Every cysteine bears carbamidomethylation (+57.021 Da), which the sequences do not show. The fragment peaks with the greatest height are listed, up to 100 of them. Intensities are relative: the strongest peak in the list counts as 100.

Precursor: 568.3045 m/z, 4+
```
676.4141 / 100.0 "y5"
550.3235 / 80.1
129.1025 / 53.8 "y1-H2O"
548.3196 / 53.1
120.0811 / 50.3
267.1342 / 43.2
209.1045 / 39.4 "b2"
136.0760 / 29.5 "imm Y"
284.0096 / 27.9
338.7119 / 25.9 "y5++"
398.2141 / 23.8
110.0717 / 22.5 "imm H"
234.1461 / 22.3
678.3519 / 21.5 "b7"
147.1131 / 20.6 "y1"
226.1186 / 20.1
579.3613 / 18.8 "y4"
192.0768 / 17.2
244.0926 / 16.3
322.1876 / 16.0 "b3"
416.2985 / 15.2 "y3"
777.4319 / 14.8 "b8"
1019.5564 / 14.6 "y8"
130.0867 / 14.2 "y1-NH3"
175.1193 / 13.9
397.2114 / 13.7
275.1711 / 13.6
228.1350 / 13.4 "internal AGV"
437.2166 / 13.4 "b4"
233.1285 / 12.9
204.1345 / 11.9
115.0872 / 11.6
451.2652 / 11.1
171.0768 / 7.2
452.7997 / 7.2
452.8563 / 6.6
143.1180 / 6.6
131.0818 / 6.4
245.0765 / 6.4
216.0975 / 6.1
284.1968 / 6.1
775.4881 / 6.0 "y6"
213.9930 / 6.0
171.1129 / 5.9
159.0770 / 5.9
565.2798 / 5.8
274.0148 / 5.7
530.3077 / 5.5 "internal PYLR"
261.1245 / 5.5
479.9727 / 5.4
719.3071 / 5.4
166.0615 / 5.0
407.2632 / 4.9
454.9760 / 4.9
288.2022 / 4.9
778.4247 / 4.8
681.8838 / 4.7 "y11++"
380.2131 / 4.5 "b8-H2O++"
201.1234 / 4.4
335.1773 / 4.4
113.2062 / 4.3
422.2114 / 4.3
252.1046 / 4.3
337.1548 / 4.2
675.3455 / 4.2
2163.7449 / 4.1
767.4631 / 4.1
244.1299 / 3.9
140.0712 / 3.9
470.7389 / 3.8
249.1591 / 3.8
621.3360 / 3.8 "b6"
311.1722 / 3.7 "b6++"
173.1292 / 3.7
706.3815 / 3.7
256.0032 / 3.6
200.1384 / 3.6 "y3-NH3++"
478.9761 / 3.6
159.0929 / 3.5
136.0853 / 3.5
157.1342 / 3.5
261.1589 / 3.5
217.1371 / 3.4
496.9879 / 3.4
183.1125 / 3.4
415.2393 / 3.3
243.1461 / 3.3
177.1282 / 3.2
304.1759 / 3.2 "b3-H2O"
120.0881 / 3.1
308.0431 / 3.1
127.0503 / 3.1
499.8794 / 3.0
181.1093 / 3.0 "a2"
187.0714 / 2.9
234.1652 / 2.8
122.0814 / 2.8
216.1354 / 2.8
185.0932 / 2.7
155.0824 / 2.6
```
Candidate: AHLDIAGVMTNKDEVPYLRK
P(correct): 0.99
Other contenders: none close
Chemical formula: C100H164N28O30S
Calculated monoisotopic mass: 2269.1889 Da
Precursor mass error: +0.0 ppm
Explained intensity: 40%
Backbone bonds with an ion: 13 of 19
Source protein: Cytosol aminopeptidase (LAP3, P28838)
Position in protein: 478-497
Order taken from the database: A1-H2, I5-A6, T10-K12, D13-E14, L18-R19

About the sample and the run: organism=Homo sapiens. Fragmentation = HCD.